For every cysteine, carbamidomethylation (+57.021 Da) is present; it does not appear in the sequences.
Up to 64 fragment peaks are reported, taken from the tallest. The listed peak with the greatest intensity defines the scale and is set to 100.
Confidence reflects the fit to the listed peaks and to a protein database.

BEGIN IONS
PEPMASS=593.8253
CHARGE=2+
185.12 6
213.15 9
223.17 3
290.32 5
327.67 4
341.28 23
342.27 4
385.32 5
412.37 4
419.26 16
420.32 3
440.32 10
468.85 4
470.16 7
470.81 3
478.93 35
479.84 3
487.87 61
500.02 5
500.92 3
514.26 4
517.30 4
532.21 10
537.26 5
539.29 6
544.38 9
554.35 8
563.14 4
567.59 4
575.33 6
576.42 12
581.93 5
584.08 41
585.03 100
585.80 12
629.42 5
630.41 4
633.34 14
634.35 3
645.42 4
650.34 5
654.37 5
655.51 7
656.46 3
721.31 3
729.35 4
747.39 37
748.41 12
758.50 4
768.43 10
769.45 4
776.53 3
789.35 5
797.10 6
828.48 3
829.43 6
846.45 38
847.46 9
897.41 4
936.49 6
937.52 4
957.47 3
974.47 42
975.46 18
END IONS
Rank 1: VIQVNTLEDR (prob. 0.99)
Modifications: none | Formula: C50H87N15O18 | Theoretical neutral mass: 1185.6354 Da | Share of listed intensity explained: 72%
Fragment ions: a_2 at 185.12, b_2 at 213.15, b_3 at 341.28, a_4 at 412.37, y_3 at 419.26, y_3 iso1 at 420.32, b_4 at 440.32, y_8-H2O++ at 478.93, y_8++ at 487.87, y_4-H2O at 514.26, y_4 at 532.21, b_5-NH3 at 537.26, y_9++ at 544.38, b_5 at 554.35, precursor-H2O++ at 585.03, y_5 at 633.34, y_5 iso1 at 634.35, b_6 at 655.51, b_6 iso1 at 656.46, y_6-H2O at 729.35, y_6 at 747.39, y_6 iso1 at 748.41, b_7 at 768.43, b_7 iso1 at 769.45, y_7-H2O at 828.48, y_7-NH3 at 829.43, y_7 at 846.45, y_7 iso1 at 847.46, y_8-NH3 at 957.47, y_8 at 974.47, y_8 iso1 at 975.46

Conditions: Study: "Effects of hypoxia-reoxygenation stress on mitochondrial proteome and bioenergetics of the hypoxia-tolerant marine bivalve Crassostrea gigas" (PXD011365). Sample source (organism): Magallana gigas. The sample: material: gill mitochondria; extract: phosphoprotein-enriched mitochondrial proteins. Digestion of the proteins employed trypsin. The fragment scans are low resolution (about ±0.5 m/z).